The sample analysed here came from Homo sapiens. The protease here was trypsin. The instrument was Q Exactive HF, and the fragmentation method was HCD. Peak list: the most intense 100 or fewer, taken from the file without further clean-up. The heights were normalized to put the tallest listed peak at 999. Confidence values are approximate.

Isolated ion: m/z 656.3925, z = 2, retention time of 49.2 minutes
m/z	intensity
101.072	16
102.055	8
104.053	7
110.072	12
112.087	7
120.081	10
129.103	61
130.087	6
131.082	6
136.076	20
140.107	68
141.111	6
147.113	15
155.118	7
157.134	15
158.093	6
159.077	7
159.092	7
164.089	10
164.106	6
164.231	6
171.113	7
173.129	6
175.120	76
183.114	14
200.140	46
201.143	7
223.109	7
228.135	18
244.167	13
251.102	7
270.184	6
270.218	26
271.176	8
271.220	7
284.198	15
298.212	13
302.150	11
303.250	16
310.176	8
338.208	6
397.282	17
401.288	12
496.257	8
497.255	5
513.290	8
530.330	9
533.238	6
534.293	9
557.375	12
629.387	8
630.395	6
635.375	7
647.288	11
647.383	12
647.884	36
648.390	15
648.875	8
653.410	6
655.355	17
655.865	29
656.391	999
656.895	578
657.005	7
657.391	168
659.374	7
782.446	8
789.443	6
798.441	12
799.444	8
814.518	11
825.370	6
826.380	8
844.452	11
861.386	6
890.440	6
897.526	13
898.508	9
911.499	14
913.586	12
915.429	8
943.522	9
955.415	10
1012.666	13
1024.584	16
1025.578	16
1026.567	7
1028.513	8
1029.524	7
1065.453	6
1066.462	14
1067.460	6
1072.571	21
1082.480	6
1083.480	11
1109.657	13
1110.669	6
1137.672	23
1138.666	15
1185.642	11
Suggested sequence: LGVQVREELLR (99%)
Modified residues: none
Formula: C57H102N18O17
Monoisotopic mass: 1310.7670 Da
Precursor mass error: +2.6 ppm
Matched intensity: 70%
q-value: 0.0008
Protein's organism: Homo sapiens
Order taken from the database: L1-G2, Q4-R6
Peak identities:
y1 175.120
y3 401.288
y4 530.330
y5 659.374
b2 171.113
b3 270.184
b6 653.410
b7 782.446
b8 911.499
b9 1024.584
b10 1137.672
y1-NH3 158.093
y2-NH3 271.176
y6-NH3 798.441
y7-NH3 897.526
y8-NH3++ 513.290
precursor-H2O++ 647.383
precursor-NH3++ 647.884
precursor++ 656.391
imm Q 101.072
imm E 102.055
imm R-NH3 112.087
precursor-NH3++ 13C 648.390
precursor++ 13C 656.895
precursor++ 13C2 657.391
y6-NH3 13C 799.444
b10 13C 1138.666